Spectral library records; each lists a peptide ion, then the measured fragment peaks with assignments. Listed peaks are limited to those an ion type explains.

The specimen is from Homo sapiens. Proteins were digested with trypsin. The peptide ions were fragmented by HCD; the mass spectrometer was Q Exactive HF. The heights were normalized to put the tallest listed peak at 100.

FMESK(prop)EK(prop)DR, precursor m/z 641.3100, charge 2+
1) 102.055 (4%) immonium E
2) 104.053 (10%) immonium M
3) 120.081 (41%) immonium F
4) 158.095 (4%) y1-NH3
5) 175.119 (37%) y1
6) 233.095 (5%) internal ME-CO
7) 251.122 (94%) a2
8) 261.090 (8%) internal ME
9) 272.162 (5%) internal SK(prop)
10) 279.117 (26%) b2
11) 290.146 (9%) y2
12) 383.195 (6%) internal ESK(prop)-H2O
13) 394.218 (4%) y5²⁺
14) 401.206 (4%) internal ESK(prop)
15) 408.159 (6%) b3
16) 437.735 (6%) y6²⁺
17) 474.268 (22%) y3
18) 585.302 (5%) y4-H2O
19) 603.310 (36%) y4
20) 787.434 (23%) y5
21) 856.449 (4%) y6-H2O
22) 874.463 (68%) y6
23) 985.494 (21%) y7-H2O
24) 1003.507 (100%) y7
25) 1134.551 (16%) y8
Est. probability: 90%

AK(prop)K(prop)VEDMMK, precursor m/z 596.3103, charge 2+
1) 84.082 (100%) immonium K-NH3
2) 104.054 (8%) immonium M
3) 129.103 (43%) y1-H2O
4) 130.087 (12%) y1-NH3
5) 147.114 (27%) y1
6) 228.171 (10%) a2
7) 239.141 (21%) b2-NH3
8) 256.166 (50%) b2
9) 270.182 (5%) b4²⁺
10) 278.154 (22%) y2
11) 344.146 (7%) internal VED
12) 376.117 (7%) internal EDM
13) 409.194 (20%) y3
14) 440.288 (33%) b3
15) 524.220 (19%) y4
16) 528.268 (11%) internal K(prop)VED
17) 560.793 (15%) y8²⁺
18) 635.254 (6%) y5-H2O
19) 653.269 (36%) y5
20) 752.335 (65%) y6
21) 936.456 (100%) y7
Est. probability: 90%